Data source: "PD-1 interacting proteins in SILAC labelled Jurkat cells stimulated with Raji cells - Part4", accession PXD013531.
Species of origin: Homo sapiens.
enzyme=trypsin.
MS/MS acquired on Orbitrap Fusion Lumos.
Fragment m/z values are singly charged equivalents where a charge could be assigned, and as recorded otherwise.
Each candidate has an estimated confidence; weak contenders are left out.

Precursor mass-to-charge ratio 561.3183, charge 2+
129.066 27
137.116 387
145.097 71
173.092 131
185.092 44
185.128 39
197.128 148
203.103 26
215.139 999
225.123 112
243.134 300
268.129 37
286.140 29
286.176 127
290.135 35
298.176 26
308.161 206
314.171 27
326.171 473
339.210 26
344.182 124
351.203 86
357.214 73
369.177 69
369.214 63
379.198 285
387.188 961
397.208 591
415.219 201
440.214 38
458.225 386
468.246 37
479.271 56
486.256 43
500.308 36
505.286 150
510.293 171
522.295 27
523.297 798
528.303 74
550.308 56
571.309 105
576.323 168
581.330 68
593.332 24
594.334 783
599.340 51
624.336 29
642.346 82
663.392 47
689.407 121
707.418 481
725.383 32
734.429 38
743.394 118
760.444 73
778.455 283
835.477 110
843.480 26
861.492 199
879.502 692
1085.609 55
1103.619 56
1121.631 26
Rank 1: no reliable match
Measured neutral mass: 1120.622 Da